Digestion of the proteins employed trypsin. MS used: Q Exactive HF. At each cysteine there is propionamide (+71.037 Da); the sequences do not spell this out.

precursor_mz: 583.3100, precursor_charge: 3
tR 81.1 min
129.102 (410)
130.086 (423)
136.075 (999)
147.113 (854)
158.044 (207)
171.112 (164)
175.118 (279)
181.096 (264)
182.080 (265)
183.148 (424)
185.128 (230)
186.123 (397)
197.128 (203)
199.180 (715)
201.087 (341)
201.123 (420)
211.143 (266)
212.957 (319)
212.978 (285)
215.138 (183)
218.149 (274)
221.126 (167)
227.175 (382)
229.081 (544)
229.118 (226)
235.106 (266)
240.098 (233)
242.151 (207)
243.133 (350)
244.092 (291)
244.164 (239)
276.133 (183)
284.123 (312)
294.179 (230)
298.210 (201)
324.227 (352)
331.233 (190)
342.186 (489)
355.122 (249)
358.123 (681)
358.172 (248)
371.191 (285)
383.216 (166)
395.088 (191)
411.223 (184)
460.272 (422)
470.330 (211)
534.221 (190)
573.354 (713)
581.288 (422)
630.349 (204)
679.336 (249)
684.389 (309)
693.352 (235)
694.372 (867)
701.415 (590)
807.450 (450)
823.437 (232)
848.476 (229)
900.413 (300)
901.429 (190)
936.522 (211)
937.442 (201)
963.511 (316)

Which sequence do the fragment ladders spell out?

Neutral mass 1746.908 Da (precursor m/z 583.3100, 3+).

y ladder from the C-terminus, baseline water + proton = 19.018:
y1 147.113: +128.095 = K
y2 218.149: +71.036 = A
y3 331.233: +113.084 = L/I
y4 460.272: +129.039 = E
y5 573.354: +113.082 = L/I
y6 701.415: +128.061 = Q
y7 848.476: +147.061 = F
y8 963.511: +115.035 = D
Subtract the last y ion from the whole peptide (MH+): 784.40 = residues left unassigned

From a start of one proton (1.007), the b ions read from the N-terminal end:
b2 227.175: +226.168 = tentatively L/I + L/I
b? 900.413: +673.238 = residues left unassigned

Between the cleavages of b 227.175 and y 963.511, by the precursor mass: 558.24 = residues left unassigned

What the steps support is (226.168 Da)(558.24 Da)DFQLELAK; they leave the rest open. Leu and Ile weigh the same, so both are written L.

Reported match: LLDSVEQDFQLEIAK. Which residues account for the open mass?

- LL: calculated 226.168, observed 226.168
- DSVEQ: calculated 558.229, observed 558.24
Calculated mass 1746.904 Da; observed 1746.908 Da.

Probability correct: 99%
Assigned peaks:
ion	m/z
y1	147.113
y2	218.149
y3	331.233
y4	460.272
y5	573.354
y6	701.415
y7	848.476
y8	963.511
b2	227.175
b8	900.413
y1-H2O	129.102
y1-NH3	130.086
y2-NH3	201.123
y6-NH3	684.389
b4-H2O	411.223
a2	199.180
internal QLE	371.191